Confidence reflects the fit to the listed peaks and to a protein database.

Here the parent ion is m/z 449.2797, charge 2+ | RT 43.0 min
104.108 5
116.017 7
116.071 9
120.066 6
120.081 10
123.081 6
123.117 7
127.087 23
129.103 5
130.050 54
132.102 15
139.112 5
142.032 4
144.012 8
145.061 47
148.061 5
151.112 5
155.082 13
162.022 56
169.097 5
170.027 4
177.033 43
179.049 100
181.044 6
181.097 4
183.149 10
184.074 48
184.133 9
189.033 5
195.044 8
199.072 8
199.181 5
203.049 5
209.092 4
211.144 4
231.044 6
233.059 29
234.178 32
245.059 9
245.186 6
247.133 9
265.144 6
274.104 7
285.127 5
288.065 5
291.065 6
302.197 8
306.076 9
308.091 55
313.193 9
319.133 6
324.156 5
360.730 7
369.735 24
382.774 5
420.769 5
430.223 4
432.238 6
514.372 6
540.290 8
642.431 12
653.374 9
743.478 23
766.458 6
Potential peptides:
1. GPTQRLLL (good, 90%)
Modifications: none
Molecular formula: C40H72N12O11
Error: +0.6 ppm
Matched intensity: 14%
Precursor neutral mass: 896.545 Da
Order not shown by the fragments: none
Peak identities:
743.48  y6
127.09  a2
132.10  y1
155.08  b2
642.43  y5
653.37  b6
540.29  b5
766.46  b7
245.19  y2
514.37  y4
420.77  y7(2+)

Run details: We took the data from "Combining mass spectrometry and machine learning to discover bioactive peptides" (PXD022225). Source organism: Mus musculus. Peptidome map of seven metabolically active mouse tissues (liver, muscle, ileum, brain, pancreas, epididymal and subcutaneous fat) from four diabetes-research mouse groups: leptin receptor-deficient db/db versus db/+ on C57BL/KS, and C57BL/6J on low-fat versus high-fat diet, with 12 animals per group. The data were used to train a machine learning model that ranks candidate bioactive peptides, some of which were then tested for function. These peptides were analyzed without prior protease digestion. Dissociation method: HCD.